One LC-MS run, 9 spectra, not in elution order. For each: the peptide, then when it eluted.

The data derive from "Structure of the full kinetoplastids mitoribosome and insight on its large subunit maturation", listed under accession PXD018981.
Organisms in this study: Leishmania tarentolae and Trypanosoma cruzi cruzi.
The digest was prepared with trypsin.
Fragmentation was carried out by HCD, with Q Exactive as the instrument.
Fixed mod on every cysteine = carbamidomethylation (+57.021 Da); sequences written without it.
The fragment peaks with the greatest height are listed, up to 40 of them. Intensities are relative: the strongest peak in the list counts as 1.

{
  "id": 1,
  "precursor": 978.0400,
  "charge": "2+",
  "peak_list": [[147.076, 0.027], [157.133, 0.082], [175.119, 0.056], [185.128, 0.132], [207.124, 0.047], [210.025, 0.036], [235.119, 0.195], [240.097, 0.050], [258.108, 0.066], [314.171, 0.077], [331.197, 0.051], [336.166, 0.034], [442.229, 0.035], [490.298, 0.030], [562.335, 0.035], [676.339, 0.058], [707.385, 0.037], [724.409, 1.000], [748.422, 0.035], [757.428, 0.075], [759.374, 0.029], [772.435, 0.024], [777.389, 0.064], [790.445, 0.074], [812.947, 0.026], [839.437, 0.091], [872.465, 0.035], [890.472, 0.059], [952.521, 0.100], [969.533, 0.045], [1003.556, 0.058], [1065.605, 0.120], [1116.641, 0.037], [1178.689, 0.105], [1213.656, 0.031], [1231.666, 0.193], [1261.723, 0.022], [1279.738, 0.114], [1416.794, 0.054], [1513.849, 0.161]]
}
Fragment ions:
ion	m/z
a2	157.13
y1	175.12
b2	185.13
PH-CO internal	207.12
PH internal	235.12
EQ-H2O internal	240.10
EQ internal	258.11
b3	314.17
PHT internal	336.17
b4	442.23
y4	490.30
PHTLL internal	562.34
b6	676.34
y6-NH3	707.39
y6	724.41
y13-H2O^2+	748.42
y13^2+	757.43
b7-H2O	759.37
b7	777.39
y14-NH3^2+	812.95
y7	839.44
b8-H2O	872.47
b8	890.47
y8	952.52
precursor-NH3^2+	969.53
b9	1003.56
y9	1065.61
b10	1116.64
y10	1178.69
b11-H2O	1213.66
b11	1231.67
y11-H2O	1261.72
y11	1279.74
y12	1416.79
y13	1513.85
First choice: ALEQPHTLLLDPHTTLR
Confidence: 99%
Elution time: 93.1 minutes

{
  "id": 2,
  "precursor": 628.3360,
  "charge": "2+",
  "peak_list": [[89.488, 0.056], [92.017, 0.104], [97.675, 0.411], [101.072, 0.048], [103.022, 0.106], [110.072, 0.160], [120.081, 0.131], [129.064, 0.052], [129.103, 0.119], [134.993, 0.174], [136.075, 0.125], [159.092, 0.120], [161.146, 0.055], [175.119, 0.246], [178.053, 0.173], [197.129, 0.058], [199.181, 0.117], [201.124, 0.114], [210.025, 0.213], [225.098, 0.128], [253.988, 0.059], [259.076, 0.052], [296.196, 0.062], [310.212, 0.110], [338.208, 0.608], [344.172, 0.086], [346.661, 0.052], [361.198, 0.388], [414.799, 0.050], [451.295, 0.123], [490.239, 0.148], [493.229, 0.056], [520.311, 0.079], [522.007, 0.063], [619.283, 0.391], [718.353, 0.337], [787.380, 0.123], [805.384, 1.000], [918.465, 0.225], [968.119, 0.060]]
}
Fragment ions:
ion	m/z
Q immonium	101.07
W immonium	159.09
y1	175.12
a2	197.13
LS internal	201.12
a3	310.21
b3	338.21
y2-NH3	344.17
y2	361.20
b4	451.30
y3	490.24
b5-H2O	520.31
y4	619.28
y5	718.35
y6-H2O	787.38
y6	805.38
y7	918.47
First choice: (pyro)-QLLLSVEEWR
Confidence: 99%
Elution time: 140.8 minutes

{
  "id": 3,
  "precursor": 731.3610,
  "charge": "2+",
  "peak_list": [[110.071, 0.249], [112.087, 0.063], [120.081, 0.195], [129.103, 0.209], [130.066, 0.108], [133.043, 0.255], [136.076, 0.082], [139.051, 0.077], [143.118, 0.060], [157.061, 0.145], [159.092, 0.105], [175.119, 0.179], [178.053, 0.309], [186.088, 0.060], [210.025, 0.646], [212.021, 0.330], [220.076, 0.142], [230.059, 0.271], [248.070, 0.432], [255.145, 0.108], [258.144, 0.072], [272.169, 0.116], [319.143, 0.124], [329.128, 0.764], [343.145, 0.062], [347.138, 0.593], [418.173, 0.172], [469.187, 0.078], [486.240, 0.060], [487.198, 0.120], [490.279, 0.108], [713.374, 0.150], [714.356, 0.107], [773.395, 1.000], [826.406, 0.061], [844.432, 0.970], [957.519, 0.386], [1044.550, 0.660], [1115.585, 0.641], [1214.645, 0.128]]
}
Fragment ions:
ion	m/z
R-NH3 immonium	112.09
F immonium	120.08
a1	133.04
y1	175.12
a2	220.08
b2-H2O	230.06
b2	248.07
y2-NH3	255.15
SVA internal	258.14
y2	272.17
a3	319.14
b3-H2O	329.13
b3	347.14
b4	418.17
b5-H2O	487.20
y4	490.28
y7	773.40
y8	844.43
y9	957.52
y10	1044.55
y11	1115.59
y12	1214.65
First choice: CSVASIAPGEAFPR
Confidence: 99%
Elution time: 95.3 minutes

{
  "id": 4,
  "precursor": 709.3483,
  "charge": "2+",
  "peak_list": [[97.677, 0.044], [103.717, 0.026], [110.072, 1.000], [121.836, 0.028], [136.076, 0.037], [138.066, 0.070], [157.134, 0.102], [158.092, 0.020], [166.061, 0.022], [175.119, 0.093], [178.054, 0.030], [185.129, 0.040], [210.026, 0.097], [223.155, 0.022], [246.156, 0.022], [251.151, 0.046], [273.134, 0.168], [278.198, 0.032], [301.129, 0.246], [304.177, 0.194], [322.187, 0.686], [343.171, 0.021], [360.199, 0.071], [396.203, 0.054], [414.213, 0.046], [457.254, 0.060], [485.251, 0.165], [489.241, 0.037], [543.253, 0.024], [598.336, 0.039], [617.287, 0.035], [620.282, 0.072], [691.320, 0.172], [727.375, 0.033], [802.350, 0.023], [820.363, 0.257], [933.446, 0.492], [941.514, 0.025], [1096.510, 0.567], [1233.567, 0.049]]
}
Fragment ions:
ion	m/z
H immonium	110.07
Y immonium	136.08
a2	157.13
y1-NH3	158.09
y1	175.12
b2	185.13
LH-CO internal	223.16
y2	246.16
LH internal	251.15
HY-CO internal	273.13
HY internal	301.13
b3-H2O	304.18
b3	322.19
y3-NH3	343.17
y3	360.20
LHY internal	414.21
a4	457.25
b4	485.25
y4	489.24
HYLE internal	543.25
b5	598.34
y10^2+	617.29
y5	620.28
y6	691.32
b6	727.38
y7-H2O	802.35
y7	820.36
y8	933.45
y9	1096.51
y10	1233.57
First choice: ALHYLEAMENAR
Confidence: 99%
Elution time: 89.7 minutes

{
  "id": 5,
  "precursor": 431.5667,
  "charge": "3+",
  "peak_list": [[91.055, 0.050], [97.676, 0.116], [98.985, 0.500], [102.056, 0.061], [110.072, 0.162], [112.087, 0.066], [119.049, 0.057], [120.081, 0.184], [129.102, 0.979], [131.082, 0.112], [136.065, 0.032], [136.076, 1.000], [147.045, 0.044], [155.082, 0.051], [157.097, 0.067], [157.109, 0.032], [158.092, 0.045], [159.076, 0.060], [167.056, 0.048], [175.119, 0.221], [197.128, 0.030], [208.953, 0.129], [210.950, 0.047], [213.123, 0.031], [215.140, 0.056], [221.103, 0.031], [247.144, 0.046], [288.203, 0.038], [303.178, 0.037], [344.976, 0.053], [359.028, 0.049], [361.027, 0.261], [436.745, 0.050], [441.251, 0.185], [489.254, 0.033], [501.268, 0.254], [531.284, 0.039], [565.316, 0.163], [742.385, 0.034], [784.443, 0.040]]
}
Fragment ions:
ion	m/z
E immonium	102.06
R-NH3 immonium	112.09
Y immonium	136.08
y1-H2O	157.11
y1-NH3	158.09
y1	175.12
y2	303.18
y6^2+	436.75
y3	489.25
y7^2+	501.27
y8^2+	565.32
First choice: YKELNRWQR
Confidence: 99%
Elution time: 48.4 minutes

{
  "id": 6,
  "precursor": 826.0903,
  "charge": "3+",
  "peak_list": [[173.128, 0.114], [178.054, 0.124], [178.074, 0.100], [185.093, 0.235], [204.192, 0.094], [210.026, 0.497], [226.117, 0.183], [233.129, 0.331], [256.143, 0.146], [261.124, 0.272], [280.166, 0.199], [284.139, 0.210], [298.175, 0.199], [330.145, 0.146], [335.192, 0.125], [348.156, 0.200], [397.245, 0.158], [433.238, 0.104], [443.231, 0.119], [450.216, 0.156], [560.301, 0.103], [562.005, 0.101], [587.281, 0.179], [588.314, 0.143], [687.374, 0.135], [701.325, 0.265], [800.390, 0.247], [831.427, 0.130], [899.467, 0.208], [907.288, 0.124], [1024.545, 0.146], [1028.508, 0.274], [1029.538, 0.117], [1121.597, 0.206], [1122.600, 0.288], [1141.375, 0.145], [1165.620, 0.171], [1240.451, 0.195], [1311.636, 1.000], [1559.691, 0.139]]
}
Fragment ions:
ion	m/z
PS internal	185.09
a2	233.13
PW-CO internal	256.14
b2	261.12
PSL-H2O internal	280.17
PW internal	284.14
PSL internal	298.18
b3-H2O	330.15
y3	335.19
b3	348.16
PSLV internal	397.25
b4-H2O	443.23
y4	450.22
b5	560.30
y5	587.28
y6	701.33
y7	800.39
y8	899.47
y9	1028.51
b10	1165.62
y11	1311.64
First choice: YPSLVSYNKLPWEVVNHDSTK
Confidence: 99%
Elution time: 122.8 minutes

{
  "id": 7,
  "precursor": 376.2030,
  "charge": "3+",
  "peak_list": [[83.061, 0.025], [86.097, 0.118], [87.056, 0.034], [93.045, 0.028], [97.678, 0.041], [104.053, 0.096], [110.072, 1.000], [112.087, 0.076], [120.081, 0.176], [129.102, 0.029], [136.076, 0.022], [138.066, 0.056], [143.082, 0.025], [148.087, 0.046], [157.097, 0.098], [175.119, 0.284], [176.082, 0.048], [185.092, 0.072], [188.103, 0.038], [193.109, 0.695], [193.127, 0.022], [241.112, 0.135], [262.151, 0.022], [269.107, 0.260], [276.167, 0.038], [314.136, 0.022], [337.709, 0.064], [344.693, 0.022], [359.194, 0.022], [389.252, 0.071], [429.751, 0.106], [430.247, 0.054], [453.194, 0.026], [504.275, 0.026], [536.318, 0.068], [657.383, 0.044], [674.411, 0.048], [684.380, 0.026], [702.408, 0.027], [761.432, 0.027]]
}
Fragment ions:
ion	m/z
M immonium	104.05
H immonium	110.07
R-NH3 immonium	112.09
F immonium	120.08
PS-CO internal	157.10
y1	175.12
PS internal	185.09
a2	241.11
b2	269.11
y5^2+	337.71
y7^2+	429.75
b4	453.19
y5-NH3	657.38
y5	674.41
PSPFVR internal	684.38
First choice: HMPSPFVRR
Confidence: 99%
Elution time: 50.5 minutes

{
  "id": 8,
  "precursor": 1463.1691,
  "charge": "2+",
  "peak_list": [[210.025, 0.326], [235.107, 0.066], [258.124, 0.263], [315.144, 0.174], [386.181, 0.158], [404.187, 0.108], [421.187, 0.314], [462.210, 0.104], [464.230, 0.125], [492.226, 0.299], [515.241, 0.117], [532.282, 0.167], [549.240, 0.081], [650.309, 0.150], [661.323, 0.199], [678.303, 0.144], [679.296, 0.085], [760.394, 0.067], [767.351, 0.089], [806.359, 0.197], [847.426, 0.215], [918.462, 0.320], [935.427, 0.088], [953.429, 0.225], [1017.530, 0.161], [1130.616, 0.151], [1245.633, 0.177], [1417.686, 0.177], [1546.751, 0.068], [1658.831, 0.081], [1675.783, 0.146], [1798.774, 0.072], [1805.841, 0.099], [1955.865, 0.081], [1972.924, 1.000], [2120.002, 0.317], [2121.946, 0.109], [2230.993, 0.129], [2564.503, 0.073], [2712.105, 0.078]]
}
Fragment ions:
ion	m/z
AY internal	235.11
b2	258.12
WQ internal	315.14
y3-H2O	386.18
y3	404.19
b3	421.19
WQF internal	462.21
a4	464.23
b4	492.23
y4	532.28
a5	650.31
y5	661.32
b5	678.30
y6	760.39
b6	806.36
y7	847.43
y8	918.46
b7-H2O	935.43
b7	953.43
y9	1017.53
y10	1130.62
y11	1245.63
y13	1417.69
y14	1546.75
y15	1675.78
y18-NH3	1955.87
y18	1972.92
y19	2120.00
y20-NH3	2230.99
First choice: WAYAWQFPAEEEGDDIVASVEKNDR
Confidence: 99%
Elution time: 136.2 minutes

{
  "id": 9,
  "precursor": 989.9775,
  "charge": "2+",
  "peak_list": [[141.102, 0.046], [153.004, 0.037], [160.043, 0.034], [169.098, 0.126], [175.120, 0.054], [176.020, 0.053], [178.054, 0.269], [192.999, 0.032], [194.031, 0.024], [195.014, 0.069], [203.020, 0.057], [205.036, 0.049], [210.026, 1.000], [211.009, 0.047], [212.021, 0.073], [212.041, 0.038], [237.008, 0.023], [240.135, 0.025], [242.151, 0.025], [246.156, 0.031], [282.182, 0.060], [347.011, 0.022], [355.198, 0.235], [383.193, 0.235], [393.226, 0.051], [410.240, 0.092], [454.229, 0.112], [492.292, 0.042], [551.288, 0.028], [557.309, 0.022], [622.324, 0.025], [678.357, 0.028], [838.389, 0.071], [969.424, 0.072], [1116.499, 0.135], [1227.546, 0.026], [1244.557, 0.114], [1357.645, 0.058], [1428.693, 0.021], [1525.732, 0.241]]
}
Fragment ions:
ion	m/z
y1	175.12
APA internal	240.14
GLA internal	242.15
y2	246.16
LAP internal	282.18
a4	355.20
b4	383.19
y3	393.23
PALQ internal	410.24
b5	454.23
y4	492.29
b6	551.29
PALQF internal	557.31
b7	622.32
y6	678.36
y7	838.39
y8	969.42
y9	1116.50
y10-NH3	1227.55
y10	1244.56
y11	1357.65
y12	1428.69
y13	1525.73
First choice: (pyro)-QTGLAPALQFMCGEVFAR
Confidence: 99%
Elution time: 141.9 minutes